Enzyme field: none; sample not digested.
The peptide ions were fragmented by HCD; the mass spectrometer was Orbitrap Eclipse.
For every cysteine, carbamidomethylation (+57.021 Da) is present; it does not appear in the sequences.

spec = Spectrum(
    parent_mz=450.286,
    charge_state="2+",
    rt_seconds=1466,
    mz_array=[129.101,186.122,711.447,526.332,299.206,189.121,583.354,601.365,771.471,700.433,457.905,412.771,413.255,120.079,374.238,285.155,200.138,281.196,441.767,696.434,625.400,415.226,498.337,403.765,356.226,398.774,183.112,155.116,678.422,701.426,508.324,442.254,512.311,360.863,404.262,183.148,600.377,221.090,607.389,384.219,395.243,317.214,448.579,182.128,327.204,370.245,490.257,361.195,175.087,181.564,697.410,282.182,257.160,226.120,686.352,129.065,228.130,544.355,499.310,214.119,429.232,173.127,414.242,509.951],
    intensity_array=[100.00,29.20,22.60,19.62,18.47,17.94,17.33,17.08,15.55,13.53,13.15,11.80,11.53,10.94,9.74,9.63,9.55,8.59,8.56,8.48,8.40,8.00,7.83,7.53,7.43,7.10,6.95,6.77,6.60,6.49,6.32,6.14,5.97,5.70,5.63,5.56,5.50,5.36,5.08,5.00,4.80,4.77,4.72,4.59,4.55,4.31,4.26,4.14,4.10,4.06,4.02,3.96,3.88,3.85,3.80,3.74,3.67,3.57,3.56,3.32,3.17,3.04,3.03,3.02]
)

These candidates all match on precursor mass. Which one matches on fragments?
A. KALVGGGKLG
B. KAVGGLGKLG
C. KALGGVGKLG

B
b and y ions with a match: 11 for A, 14 for B and 12 for C.

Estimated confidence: almost certain
Fragment matches:
- 182.128: b2-H2O
- 183.112: b2-NH3
- 186.122: int GK
- 189.121: y2
- 200.138: b2
- 214.119: int VGG
- 281.196: b3-H2O
- 282.182: b3-NH3
- 285.155: int AVGG
- 299.206: b3
- 317.214: y3
- 356.226: b4
- 374.238: y4
- 395.243: b5-H2O
- 403.765: b9-H2O^2+
- 404.262: b9-NH3^2+
- 412.771: b9^2+
- 413.255: b5
- 441.767: precursor-NH3^2+
- 498.337: a6
- 508.324: b6-H2O
- 526.332: b6
- 583.354: b7
- 601.365: y7
- 700.433: y8
- 711.447: b8
- 771.471: y9